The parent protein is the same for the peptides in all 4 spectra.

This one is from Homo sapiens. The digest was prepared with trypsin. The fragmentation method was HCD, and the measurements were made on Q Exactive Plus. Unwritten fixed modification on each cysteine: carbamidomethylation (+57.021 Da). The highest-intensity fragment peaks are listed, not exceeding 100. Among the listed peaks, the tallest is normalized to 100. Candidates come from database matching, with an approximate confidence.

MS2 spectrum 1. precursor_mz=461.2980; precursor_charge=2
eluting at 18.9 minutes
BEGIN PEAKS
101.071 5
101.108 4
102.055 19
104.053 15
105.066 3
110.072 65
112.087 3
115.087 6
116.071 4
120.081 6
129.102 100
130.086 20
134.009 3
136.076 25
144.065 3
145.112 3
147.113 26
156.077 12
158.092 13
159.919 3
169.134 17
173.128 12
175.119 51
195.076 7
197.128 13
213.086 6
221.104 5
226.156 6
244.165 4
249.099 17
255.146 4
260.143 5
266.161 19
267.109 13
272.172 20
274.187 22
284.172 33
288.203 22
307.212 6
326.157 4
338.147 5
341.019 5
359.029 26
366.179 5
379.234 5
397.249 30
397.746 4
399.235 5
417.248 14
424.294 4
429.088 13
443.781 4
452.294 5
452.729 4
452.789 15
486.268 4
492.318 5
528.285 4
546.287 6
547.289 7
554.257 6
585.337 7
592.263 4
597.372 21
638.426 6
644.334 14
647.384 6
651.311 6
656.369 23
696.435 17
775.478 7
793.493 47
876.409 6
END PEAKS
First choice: KPVVTIHK
Conf.: 99%
Next best: none
Fragment annotation:
147.113	y1
284.172	y2
397.249	y3
597.372	y5
696.435	y6
793.493	y7
226.156	b2
424.294	b4
638.426	b6
775.478	b7
129.102	y1-H2O
130.086	y1-NH3
266.161	y2-H2O
307.212	b3-H2O
379.234	b7-H2O 2+
101.108	a1
452.294	precursor-H2O 2+
452.789	precursor-NH3 2+
647.384	int. PVVTIH
110.072	imm(H)

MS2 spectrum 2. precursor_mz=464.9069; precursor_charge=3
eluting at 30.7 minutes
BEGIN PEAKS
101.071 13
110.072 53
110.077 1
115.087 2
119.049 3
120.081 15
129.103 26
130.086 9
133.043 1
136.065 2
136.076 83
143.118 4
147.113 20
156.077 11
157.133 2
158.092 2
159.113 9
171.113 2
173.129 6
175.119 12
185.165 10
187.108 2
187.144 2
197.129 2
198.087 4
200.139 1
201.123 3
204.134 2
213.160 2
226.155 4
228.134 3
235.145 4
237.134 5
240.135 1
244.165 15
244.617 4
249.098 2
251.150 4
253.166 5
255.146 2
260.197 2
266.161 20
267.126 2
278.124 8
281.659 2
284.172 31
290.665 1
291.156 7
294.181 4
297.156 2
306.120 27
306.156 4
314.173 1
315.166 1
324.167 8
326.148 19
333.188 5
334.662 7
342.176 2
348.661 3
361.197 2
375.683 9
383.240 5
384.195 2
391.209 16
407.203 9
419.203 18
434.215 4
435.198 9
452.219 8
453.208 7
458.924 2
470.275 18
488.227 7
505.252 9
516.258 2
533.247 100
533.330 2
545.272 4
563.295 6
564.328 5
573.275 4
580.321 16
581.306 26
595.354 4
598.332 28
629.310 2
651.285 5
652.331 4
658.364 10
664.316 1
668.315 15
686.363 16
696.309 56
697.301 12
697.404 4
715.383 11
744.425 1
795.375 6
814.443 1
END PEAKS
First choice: (-17.03)-QGHINYVQSVHK
Conf.: 99%
Next best: none
Fragment annotation:
147.113	y1
284.172	y2
383.240	y3
470.275	y4
598.332	y5
697.404	y6
306.120	b3
419.203	b4
533.247	b5
267.126	b5 2+
696.309	b6
348.661	b6 2+
795.375	b7
129.103	y1-H2O
130.086	y1-NH3
266.161	y2-H2O
580.321	y5-H2O
581.306	y5-NH3
290.665	y5-H2O 2+
291.156	y5-NH3 2+
278.124	a3
391.209	a4
505.252	a5
668.315	a6
159.113	int. SV-CO
187.108	int. SV
200.139	int. IN-CO
228.134	int. IN
237.134	int. VH
251.150	int. HI
297.156	int. VQS-H2O
306.156	int. SVH-H2O
315.166	int. VQS
324.167	int. SVH
101.071	imm(Q)
110.072	imm(H)
136.076	imm(Y)

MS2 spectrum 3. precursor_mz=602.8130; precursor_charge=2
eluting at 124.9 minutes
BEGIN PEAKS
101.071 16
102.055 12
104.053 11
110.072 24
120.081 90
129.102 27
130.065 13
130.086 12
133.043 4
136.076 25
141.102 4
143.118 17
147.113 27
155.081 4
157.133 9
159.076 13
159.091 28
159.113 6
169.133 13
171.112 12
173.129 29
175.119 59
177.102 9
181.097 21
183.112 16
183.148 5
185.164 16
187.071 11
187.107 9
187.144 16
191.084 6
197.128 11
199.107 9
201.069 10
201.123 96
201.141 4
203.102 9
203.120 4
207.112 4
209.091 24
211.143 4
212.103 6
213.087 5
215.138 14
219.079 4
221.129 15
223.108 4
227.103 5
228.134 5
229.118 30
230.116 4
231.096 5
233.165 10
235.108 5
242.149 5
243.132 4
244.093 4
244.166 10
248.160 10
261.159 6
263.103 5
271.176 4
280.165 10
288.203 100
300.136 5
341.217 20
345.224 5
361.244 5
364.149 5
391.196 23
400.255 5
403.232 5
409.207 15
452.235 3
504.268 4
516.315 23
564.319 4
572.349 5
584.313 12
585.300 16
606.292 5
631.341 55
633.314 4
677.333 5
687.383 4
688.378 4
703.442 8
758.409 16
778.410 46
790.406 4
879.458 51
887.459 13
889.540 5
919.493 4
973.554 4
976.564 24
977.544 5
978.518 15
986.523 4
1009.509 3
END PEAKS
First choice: EPVTFDLDIR
Conf.: 99%
Next best: none
Fragment annotation:
175.119	y1
288.203	y2
403.232	y3
516.315	y4
631.341	y5
778.410	y6
879.458	y7
978.518	y8
227.103	b2
271.176	y2-NH3
209.091	b2-H2O
409.207	b4-H2O
102.055	a1
199.107	a2
364.149	int. TFD
120.081	imm(F)

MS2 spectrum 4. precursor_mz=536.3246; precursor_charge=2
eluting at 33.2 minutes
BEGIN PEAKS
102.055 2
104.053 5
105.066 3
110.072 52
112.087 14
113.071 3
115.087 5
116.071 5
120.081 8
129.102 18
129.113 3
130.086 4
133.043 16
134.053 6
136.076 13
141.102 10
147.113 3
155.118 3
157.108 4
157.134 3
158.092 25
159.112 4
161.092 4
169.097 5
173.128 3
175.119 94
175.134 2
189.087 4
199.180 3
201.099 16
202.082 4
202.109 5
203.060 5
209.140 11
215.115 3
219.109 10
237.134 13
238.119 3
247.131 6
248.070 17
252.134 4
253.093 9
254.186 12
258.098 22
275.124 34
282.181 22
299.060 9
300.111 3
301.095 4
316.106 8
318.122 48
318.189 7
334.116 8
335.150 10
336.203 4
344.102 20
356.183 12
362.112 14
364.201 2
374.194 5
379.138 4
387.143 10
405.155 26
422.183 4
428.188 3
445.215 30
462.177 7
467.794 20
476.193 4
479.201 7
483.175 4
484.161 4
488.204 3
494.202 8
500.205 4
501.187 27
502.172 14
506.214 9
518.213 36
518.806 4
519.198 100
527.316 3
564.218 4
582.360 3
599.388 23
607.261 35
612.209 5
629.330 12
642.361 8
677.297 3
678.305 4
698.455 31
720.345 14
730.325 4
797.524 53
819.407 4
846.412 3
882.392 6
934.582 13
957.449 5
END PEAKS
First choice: HHVVPITLR
Conf.: 99%
Next best: none
Fragment annotation:
175.119	y1
599.388	y5
698.455	y6
797.524	y7
934.582	y8
467.794	y8 2+
275.124	b2
374.194	b3
237.134	b4 2+
157.108	y1-H2O
158.092	y1-NH3
582.360	y5-NH3
356.183	b3-H2O
247.131	a2
527.316	precursor-H2O 2+
336.203	int. HVV
110.072	imm(H)
112.087	imm(R-NH3)
129.113	imm(R)

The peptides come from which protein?
FRAS1-related extracellular matrix protein 2 (FREM2, Q5SZK8).